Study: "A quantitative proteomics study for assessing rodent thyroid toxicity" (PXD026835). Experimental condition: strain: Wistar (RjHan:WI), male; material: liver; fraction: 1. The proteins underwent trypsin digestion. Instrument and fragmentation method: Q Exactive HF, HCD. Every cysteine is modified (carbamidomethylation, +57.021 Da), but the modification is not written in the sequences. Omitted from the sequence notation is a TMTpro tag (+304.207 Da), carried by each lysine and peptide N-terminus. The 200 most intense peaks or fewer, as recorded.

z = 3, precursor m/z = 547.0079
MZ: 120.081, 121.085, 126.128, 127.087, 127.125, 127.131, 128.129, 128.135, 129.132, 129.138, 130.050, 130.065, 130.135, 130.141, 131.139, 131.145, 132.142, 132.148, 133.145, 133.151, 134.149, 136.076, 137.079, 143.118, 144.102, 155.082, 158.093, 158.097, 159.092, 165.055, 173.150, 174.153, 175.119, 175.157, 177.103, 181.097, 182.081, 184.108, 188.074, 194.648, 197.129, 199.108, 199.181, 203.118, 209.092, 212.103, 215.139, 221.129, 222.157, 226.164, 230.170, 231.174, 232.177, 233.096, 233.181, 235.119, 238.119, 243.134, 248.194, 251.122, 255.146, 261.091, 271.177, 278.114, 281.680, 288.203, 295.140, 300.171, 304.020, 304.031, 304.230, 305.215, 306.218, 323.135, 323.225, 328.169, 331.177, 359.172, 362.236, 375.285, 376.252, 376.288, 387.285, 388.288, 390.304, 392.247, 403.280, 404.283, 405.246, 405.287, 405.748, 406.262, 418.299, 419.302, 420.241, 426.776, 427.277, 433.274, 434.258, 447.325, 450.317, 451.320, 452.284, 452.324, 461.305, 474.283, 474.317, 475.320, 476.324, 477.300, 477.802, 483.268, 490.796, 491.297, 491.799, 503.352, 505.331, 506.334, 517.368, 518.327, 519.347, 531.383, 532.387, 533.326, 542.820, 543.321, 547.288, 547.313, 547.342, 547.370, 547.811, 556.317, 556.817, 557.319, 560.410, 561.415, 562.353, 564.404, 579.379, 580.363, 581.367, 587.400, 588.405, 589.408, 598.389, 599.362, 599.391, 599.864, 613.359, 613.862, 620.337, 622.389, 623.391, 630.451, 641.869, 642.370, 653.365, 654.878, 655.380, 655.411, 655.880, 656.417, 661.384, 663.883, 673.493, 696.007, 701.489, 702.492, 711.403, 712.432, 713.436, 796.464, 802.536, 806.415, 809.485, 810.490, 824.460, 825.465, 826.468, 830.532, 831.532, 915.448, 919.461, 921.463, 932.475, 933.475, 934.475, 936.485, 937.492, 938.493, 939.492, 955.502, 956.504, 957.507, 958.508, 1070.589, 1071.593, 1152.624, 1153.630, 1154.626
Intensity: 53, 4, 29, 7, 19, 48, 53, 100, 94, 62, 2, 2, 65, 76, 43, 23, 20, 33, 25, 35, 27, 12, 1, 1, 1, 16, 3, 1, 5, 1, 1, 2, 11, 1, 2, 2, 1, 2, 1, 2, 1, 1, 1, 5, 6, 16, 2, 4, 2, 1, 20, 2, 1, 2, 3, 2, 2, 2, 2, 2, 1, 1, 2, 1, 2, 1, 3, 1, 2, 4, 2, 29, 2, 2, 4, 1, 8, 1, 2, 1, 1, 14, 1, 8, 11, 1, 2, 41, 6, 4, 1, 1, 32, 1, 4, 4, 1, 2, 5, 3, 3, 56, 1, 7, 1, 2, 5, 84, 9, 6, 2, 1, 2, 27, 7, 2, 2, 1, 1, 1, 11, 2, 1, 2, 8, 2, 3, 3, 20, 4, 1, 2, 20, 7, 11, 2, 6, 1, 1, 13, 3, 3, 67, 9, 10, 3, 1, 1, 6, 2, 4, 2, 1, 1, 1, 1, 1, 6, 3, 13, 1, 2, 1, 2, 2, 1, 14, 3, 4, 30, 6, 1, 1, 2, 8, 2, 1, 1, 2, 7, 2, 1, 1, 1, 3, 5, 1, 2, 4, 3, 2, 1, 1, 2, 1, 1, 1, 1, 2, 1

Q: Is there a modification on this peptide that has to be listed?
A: Nope.

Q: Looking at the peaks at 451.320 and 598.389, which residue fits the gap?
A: For a gap of 147.069, the match is phenylalanine (F), with residue mass 147.068.

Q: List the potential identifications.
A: VAIIEPGGFK
Match confidence: 0.99

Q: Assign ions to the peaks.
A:
  128.14 tag reporter
  129.13 tag reporter
  475.32 b2
  130.14 tag reporter
  588.41 b3
  130.14 tag reporter
  129.14 tag reporter
  451.32 y1
  128.13 tag reporter
  120.08 imm(F)
  127.13 tag reporter
  131.14 tag reporter
  404.28 b1
  133.15 tag reporter
  132.15 tag reporter
  712.43 y4
  126.13 tag reporter
  305.22 tag ion
  134.15 tag reporter
  133.15 tag reporter
  131.15 tag reporter
  132.14 tag reporter
  127.13 tag reporter
  155.08 int. PG
  212.10 int. PGG
  701.49 b4
  376.29 a1
  655.41 y3
  560.41 a3
  598.39 y2
  589.41 b3 isotope
  476.32 b2 isotope
  809.49 y5
  452.32 y1 isotope
  127.09 int. PG-CO
  830.53 b5
  405.25 y5++
  713.44 y4 isotope
  405.29 b1 isotope
  121.09 imm(F) isotope
  447.33 a2
  702.49 b4 isotope
  673.49 a4
  215.14 int. IE-CO
  656.42 y3 isotope
  561.42 a3 isotope
  243.13 int. IE
  810.49 y5 isotope
  306.22 tag ion isotope
  831.53 b5 isotope
  405.75 y5++ isotope
  226.16 y1++
  359.17 int. PGGF
  599.39 y2 isotope
  802.54 a5

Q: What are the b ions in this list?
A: b1, b2, b3, b4 and b5.